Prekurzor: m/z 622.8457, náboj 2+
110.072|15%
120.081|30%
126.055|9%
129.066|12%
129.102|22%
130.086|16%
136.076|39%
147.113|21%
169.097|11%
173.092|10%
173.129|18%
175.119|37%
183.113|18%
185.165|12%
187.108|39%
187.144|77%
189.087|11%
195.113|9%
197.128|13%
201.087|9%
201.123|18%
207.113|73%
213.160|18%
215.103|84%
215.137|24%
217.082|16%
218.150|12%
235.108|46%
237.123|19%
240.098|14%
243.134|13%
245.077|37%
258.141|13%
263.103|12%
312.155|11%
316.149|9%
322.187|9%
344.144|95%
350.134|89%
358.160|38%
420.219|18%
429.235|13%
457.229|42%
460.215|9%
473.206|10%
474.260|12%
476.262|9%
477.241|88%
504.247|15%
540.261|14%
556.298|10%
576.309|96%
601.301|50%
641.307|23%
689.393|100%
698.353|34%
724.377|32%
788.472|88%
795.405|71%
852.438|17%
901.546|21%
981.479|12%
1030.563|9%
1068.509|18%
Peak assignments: none
Hits: no reliable match
Measured neutral mass: 1243.677 Da

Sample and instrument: Species in the dataset: Spodoptera frugiperda and Trichoplusia ni. Recorded for this sample: strain: Sf21; material: cells; extract: tryptic peptides, high pH reversed-phase prefractionated; method: MaxQuant Andromeda peak list, HCD FTMS. The proteins had been digested by trypsin. These are deconvoluted peaks, so an ion of higher charge, the precursor included, can appear at its 1+ m/z.